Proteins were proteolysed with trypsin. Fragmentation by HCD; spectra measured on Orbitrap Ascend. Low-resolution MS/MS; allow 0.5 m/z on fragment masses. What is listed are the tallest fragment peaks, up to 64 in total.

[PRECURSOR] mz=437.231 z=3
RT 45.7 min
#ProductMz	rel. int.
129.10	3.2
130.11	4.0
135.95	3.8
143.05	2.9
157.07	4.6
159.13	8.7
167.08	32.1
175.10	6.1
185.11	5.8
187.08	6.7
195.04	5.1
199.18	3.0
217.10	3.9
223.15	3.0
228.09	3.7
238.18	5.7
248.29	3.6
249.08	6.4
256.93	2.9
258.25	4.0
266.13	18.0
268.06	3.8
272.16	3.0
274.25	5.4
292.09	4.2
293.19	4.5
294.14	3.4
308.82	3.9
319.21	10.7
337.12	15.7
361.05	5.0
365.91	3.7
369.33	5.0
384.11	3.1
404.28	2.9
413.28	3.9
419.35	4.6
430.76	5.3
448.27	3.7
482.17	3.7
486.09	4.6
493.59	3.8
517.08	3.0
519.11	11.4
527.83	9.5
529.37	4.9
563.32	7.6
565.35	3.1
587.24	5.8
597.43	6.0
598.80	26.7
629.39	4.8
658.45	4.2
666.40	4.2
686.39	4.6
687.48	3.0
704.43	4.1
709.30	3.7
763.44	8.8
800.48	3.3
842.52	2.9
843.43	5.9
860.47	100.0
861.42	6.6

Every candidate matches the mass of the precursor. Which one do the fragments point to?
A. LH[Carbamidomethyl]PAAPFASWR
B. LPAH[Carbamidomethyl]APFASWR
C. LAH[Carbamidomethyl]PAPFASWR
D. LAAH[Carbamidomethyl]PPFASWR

Answer: D

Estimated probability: 90%
Assigned peaks:
- imm(W), 159.13
- b2-H2O, 167.08
- y1, 175.10
- b2, 185.11
- b3-H2O, 238.18
- y2, 361.05
- y3, 448.27
- y4, 519.11
- y8++, 527.83
- y10++, 598.80
- y5, 666.40
- y6, 763.44
- y7, 860.47
- y7 isotope, 861.42